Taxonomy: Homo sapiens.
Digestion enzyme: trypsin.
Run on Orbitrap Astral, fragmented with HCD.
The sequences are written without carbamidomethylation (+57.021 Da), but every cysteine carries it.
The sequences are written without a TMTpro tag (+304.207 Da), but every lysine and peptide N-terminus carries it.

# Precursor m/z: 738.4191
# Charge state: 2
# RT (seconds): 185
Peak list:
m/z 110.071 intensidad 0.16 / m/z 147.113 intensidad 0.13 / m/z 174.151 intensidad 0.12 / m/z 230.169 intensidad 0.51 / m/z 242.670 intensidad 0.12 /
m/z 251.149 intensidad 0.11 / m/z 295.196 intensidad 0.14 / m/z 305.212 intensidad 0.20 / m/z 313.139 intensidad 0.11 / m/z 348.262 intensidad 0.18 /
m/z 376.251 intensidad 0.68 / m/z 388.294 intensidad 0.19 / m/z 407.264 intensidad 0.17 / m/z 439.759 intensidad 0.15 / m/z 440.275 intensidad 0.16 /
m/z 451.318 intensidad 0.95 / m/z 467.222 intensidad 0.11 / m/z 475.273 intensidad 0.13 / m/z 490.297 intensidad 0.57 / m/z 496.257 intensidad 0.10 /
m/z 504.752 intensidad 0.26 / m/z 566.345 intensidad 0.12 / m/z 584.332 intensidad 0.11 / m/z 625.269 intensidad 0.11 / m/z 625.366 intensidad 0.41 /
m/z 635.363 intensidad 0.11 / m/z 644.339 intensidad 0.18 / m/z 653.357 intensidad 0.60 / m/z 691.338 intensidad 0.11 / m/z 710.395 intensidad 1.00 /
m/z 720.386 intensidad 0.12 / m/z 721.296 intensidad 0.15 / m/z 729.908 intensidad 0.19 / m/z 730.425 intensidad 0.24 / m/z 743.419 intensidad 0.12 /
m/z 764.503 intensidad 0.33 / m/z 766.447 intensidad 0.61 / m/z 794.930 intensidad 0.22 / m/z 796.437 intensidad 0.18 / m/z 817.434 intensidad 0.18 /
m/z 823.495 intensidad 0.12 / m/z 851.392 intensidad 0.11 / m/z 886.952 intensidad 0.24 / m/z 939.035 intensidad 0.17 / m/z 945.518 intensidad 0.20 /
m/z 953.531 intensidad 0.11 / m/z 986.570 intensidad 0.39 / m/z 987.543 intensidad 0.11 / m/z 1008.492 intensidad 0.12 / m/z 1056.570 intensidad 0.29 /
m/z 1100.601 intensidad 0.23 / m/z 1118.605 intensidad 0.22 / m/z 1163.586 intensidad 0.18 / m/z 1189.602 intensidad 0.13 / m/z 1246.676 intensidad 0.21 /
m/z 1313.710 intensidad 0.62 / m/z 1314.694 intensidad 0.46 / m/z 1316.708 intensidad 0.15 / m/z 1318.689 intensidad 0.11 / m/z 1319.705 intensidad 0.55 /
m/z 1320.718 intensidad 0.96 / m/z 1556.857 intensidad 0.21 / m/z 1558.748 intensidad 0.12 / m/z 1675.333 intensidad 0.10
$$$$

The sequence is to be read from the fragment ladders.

Precursor record: m/z 738.4191 | charge 2+ | neutral mass 1474.824 Da.

Series: y; read from: C-terminus; start: water plus a proton (19.018):
y1 451.318: +432.300 = K(+304.21)
y2 566.345: +115.027 = D
y4 710.395: +144.050 = tentatively G + S, order unknown
y5 823.495: +113.100 = L/I
y7 1100.601: +277.106 = tentatively N + Y, order unknown
Subtract the last y ion from the whole peptide (MH+): 375.23 = A with the terminal +304.21

Stepping through the b ions from the N-terminus, beginning from a proton (1.007):
b1 376.251: +375.244 = A with the terminal +304.21
b2 490.297: +114.046 = N
b3 653.357: +163.060 = Y
b4 766.447: +113.090 = L/I

So far the sequence reads ANYL<144.050>DK, with masses in place of the unread parts. Read L as L or I.

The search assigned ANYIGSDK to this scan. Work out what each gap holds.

144.050 Da is GS, whose residues add up to 144.053.
Total: 1474.828 Da calculated, 1474.824 Da from the precursor.

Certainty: 99%
Marked peaks:
710.395 → y4
451.318 → y1
376.251 → b1
766.447 → b4
653.357 → b3
490.297 → b2
625.366 → a3
1100.601 → y7
305.212 → intact tag
729.908 → precursor-NH3(2+)
348.262 → a1
823.495 → y5
566.345 → y2
1008.492 → b7-NH3
635.363 → y3-H2O